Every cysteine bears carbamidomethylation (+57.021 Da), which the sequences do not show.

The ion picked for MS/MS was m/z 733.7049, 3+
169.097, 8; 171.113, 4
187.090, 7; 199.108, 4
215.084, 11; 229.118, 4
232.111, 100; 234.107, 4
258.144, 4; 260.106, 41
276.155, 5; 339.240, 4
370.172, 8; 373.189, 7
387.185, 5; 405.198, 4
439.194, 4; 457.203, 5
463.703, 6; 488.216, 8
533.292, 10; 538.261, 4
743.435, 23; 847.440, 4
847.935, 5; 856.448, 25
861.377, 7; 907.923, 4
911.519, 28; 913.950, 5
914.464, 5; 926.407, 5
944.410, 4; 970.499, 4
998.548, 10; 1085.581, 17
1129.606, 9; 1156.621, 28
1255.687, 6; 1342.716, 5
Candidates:
1. CVLDPTGNSVASSPAPIKEEK: 0.99
Mods: only the fixed ones
Chemical formula: C93H155N25O34S
Precursor error: +1.8 ppm
Intensity explained: 87%
Bond coverage: 13 of 20
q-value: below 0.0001
Precursor neutral mass: 2198.093 Da
Residues the ladder does not order: C1-V2, P5-N8, P14-A15, P16-I17, E20-K21
Assignments:
* 232.11 = a2
* 260.11 = b2
* 1156.62 = y11
* 911.52 = y8
* 856.45 = y17++
* 743.44 = y6
* 1085.58 = y10
* 533.29 = y4
* 998.55 = y9
* 169.10 = int PA
* 488.22 = b4
* 370.17 = int PTGN
* 373.19 = b3
* 1255.69 = y12
* 387.19 = y3-H2O
* 276.16 = y2
* 926.41 = b9-H2O
* 847.94 = y17-NH3++
* 457.20 = int PTGNS
* 1342.72 = y13
* 913.95 = y18++
* 405.20 = y3
* 339.24 = int PIK
* 199.11 = int PT
* 944.41 = b9
* 847.44 = y17-H2O++
* 970.50 = y19++
* 229.12 = int LD
* 258.14 = y2-H2O
* 171.11 = int VA

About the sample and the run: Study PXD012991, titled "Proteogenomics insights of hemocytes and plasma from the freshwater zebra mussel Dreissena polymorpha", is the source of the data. Organism(s): Dreissena polymorpha. Proteins were proteolysed with trypsin. Instrument = Q Exactive.